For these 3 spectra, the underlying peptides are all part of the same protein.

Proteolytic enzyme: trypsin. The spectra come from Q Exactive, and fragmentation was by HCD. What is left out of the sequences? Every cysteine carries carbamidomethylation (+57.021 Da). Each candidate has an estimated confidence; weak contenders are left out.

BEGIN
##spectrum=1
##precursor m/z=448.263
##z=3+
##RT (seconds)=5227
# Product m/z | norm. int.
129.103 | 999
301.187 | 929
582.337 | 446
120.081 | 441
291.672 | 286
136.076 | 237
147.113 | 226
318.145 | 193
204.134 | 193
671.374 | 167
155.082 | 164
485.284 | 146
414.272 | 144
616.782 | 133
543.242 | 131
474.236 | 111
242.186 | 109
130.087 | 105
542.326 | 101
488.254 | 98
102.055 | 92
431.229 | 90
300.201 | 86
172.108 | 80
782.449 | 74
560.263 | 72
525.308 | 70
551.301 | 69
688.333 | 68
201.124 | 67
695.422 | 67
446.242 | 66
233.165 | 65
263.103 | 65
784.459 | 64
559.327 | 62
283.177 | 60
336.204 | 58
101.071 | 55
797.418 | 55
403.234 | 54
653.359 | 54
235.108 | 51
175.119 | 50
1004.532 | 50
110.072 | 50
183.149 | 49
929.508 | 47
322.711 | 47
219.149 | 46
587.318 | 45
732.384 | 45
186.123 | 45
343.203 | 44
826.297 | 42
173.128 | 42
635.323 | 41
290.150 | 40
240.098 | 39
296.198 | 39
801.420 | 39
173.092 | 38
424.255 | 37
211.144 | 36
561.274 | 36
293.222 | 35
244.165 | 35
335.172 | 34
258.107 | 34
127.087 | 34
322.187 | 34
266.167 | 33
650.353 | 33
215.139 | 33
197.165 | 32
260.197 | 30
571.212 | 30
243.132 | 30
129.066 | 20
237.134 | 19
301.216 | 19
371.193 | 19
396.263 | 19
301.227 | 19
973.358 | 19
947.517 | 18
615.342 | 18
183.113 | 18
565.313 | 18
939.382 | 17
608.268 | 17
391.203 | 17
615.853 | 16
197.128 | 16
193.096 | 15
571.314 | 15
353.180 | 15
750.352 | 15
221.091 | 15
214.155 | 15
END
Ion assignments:
- 147.11: y1
- 204.13: y2
- 301.19: y3
- 414.27: y4
- 542.33: y5
- 671.37: y6
- 784.46: y7
- 947.52: y8
- 1004.53: y9
- 551.30: y10(2+)
- 615.34: y11(2+)
- 242.19: b2
- 396.26: b4
- 559.33: b5
- 929.51: b8
- 129.10: y1-H2O
- 130.09: y1-NH3
- 186.12: y2-H2O
- 283.18: y3-H2O
- 525.31: y5-NH3
- 653.36: y6-H2O
- 318.15: internal PGY
- 353.18: internal LEQ-H2O
- 371.19: internal LEQ
- 431.23: internal PGYL
- 446.24: internal KPGY
- 688.33: internal PGYLEQ
- 101.07: immonium Q
- 102.06: immonium E
- 136.08: immonium Y
Best hit: LKPGYLEQLPGK
Estimated probability: 0.99

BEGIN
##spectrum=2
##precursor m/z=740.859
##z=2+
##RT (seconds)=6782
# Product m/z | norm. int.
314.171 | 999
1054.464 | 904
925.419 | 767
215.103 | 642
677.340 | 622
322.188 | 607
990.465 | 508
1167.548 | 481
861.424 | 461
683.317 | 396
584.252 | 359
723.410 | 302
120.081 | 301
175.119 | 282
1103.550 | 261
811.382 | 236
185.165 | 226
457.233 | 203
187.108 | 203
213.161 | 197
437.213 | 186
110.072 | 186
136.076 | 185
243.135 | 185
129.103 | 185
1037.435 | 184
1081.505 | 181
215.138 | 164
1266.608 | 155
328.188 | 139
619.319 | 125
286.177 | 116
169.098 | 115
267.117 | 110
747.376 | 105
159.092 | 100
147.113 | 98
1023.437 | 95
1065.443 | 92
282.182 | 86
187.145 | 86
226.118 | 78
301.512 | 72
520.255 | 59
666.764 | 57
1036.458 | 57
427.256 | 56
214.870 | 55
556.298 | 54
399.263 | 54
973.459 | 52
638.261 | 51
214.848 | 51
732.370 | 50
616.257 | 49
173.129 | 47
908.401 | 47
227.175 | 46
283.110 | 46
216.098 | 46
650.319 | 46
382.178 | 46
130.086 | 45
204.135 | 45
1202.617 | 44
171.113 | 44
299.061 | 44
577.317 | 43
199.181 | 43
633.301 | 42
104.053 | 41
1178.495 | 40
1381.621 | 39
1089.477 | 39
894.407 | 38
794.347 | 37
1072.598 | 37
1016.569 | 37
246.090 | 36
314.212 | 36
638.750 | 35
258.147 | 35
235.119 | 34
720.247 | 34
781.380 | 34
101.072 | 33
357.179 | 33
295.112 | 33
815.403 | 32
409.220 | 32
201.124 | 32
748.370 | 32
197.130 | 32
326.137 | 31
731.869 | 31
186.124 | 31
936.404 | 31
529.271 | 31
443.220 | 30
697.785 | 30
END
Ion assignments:
- 175.12: y1
- 322.19: y2
- 437.21: y3
- 584.25: y4
- 683.32: y5
- 811.38: y6
- 925.42: y7
- 1054.46: y8
- 1167.55: y9
- 1266.61: y10
- 215.10: b2
- 314.17: b3
- 427.26: b4
- 556.30: b5
- 520.26: y4-CH4SO
- 619.32: y5-CH4SO
- 747.38: y6-CH4SO
- 794.35: y6-NH3
- 861.42: y7-CH4SO
- 908.40: y7-NH3
- 990.47: y8-CH4SO
- 1036.46: y8-H2O
- 1037.44: y8-NH3
- 1103.55: y9-CH4SO
- 1202.62: y10-CH4SO
- 781.38: b7-NH3
- 187.11: a2
- 286.18: a3
- 399.26: a4
- 185.17: internal VL-CO
- 213.16: internal VL
- 215.14: internal LE-CO
- 243.14: internal LE
- 328.19: internal DVL
- 357.18: internal LEN
- 457.23: internal DVLE
- 101.07: immonium Q
- 104.05: immonium M
- 120.08: immonium F
Best hit: VDVLENQVM[Oxidation]DFR
Estimated probability: 0.99

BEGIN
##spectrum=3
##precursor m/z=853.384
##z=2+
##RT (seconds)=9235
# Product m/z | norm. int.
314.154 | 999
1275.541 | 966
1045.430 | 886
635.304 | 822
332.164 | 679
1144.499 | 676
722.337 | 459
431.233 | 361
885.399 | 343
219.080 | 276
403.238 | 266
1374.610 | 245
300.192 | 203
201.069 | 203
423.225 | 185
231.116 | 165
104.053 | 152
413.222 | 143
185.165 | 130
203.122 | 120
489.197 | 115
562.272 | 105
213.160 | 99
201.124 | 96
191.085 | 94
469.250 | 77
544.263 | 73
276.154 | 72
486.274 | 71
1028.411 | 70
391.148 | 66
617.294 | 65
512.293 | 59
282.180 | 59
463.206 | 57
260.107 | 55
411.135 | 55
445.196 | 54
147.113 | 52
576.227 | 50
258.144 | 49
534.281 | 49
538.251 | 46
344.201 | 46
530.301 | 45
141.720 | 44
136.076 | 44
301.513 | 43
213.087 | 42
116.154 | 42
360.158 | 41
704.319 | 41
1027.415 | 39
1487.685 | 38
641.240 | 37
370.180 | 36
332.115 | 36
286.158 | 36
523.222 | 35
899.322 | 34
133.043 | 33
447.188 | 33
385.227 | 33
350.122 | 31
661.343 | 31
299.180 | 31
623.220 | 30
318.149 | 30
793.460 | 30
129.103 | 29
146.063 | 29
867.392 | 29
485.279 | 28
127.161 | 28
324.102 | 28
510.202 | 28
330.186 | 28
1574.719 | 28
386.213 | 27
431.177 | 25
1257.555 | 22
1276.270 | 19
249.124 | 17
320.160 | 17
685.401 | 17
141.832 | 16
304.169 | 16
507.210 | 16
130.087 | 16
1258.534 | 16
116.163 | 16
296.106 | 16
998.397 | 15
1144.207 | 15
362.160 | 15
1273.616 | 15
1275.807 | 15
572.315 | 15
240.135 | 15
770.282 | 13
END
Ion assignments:
- 147.11: y1
- 276.15: y2
- 423.23: y3
- 538.25: y4
- 635.30: y5
- 722.34: y6
- 885.40: y7
- 1045.43: y8
- 523.22: y8(2+)
- 1144.50: y9
- 1275.54: y10
- 1374.61: y11
- 1487.69: y12
- 1574.72: y13
- 219.08: b2
- 332.16: b3
- 431.23: b4
- 562.27: b5
- 661.34: b6
- 129.10: y1-H2O
- 130.09: y1-NH3
- 258.14: y2-H2O
- 617.29: y5-H2O
- 704.32: y6-H2O
- 867.39: y7-H2O
- 1027.42: y8-H2O
- 1028.41: y8-NH3
- 201.07: b2-H2O
- 314.15: b3-H2O
- 413.22: b4-H2O
- 544.26: b5-H2O
- 191.09: a2
- 304.17: a3
- 403.24: a4
- 534.28: a5
- 185.17: internal LV-CO
- 201.12: internal SL
- 203.12: internal VM-CO
- 213.09: internal PD
- 213.16: internal LV
- 231.12: internal VM
- 260.11: internal VC
- 282.18: internal SLV-H2O
- 296.11: internal CY-CO
- 300.19: internal SLV
- 324.10: internal CY
- 330.19: internal VMV
- 344.20: internal LVM
- 360.16: internal PDF
- 391.15: internal MVC
- 411.14: internal CYS
- 447.19: internal SPDF
- 489.20: internal PDFE
- 510.20: internal VCYS
- 104.05: immonium M
- 133.04: immonium C(cam)
- 136.08: immonium Y
Best hit: MSLVMVCYSPDFEK
Estimated probability: 0.99

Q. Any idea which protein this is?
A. glutathione transferase (LOC107050492, A0A8V1AI83, Gallus gallus).

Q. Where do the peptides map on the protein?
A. VDVLENQVMDFR (154-165), MSLVMVCYSPDFEK (166-179), LKPGYLEQLPGK (180-191).

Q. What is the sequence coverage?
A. A total of 38 of 277 residues (14%).